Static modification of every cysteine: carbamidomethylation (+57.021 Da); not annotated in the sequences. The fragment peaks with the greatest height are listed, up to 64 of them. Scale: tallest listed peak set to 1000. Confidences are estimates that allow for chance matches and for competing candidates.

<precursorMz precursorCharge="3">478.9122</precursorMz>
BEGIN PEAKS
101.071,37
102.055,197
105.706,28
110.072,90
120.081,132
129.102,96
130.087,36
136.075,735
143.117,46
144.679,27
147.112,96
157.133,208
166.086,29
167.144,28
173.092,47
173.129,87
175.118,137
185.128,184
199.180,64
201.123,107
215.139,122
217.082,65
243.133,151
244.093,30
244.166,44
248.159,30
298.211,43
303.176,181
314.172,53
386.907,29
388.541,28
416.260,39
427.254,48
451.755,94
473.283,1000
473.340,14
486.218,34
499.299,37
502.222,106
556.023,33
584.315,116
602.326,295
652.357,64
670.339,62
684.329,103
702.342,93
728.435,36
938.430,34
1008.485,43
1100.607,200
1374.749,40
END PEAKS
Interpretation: ALLEAGDYEGLQR, probability 0.99
Molecular formula: C62H99N17O22
Monoisotopic mass: 1433.7151 Da
Precursor mass error: -0.2 ppm
Backbone bonds with an ion: 9 of 12
Source protein: Small ribosomal subunit protein uS14 (rpsN, A5FN08)
Position in protein: 26-38
Organism: Flavobacterium johnsoniae
Residues the ladder does not order: A1-L2, A5-D7
Explained peaks: 101.071 = Q immonium; 102.055 = E immonium; 136.075 = Y immonium; 157.133 = a2; 175.118 = y1; 185.128 = b2; 215.139 = int LE-CO; 243.133 = int LE; 244.093 = int AGD; 298.211 = b3; 303.176 = y2; 314.172 = int LEA; 416.260 = y3; 427.254 = b4; 473.283 = y4; 584.315 = y5-H2O; 602.326 = y5; 670.339 = b7

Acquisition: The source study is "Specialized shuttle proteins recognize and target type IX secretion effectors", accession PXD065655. Sample from Flavobacterium johnsoniae. Sample details: strain: CJ1827 (streptomycin-resistant derivative of ATCC 17061); material: cell lysate; medium: Casitone Yeast Extract (CYE); extract: anti-GFP co-immunoprecipitation after DSSO cross-linking. The proteins underwent trypsin digestion. Recorded on Q Exactive Plus. Fragments with a clear isotope pattern were recalculated as singly charged ions.